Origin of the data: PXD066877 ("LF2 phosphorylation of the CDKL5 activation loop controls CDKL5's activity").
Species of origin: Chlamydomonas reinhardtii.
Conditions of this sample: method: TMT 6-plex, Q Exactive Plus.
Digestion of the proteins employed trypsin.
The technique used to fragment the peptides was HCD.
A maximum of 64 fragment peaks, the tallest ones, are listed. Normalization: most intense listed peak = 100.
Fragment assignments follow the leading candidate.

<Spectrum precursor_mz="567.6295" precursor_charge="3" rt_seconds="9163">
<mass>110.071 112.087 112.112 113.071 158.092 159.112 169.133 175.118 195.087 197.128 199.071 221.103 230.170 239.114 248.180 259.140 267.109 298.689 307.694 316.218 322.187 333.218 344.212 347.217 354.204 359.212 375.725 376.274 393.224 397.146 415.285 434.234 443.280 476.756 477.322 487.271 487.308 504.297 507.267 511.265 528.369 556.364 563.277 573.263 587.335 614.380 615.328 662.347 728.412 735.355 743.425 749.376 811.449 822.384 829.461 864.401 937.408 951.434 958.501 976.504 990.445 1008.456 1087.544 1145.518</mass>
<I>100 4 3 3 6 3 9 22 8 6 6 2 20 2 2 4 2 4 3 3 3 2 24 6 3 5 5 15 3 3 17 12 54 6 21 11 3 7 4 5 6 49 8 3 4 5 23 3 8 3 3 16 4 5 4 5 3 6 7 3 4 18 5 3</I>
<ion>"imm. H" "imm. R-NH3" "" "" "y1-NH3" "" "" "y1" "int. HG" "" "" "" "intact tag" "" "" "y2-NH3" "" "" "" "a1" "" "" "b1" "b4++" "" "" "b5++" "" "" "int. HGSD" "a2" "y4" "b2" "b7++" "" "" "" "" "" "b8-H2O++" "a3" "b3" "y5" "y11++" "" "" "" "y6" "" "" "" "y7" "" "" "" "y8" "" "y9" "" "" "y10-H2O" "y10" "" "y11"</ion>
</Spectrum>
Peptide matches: {"(tmt)-NVIHGSDSVESATR": "confident, 99%"}
PTMs: a TMT 6/10/11-plex tag on the N-terminus | Formula: C67[13C]4H118N21[15N]O26 | Theoretical neutral mass: 1699.8692 Da | Mass error: -1.5 ppm | Protein: Nucleoside diphosphate kinase (CHLRE_16g650550v5, A8J9H8) | Protein positions: 114-127 | Residues the ladder does not order: S11-T13
Probably mixed in: (tmt)-EQQLTEEHTK(tmt), charge 3, m/z 567.65; its peaks: 376.274 y1, 477.322 y2, 487.271 b2, 614.380 y3, 615.328 b3, 728.412 b4, 743.425 y4, 829.461 b5, 958.501 b6, 1087.544 b7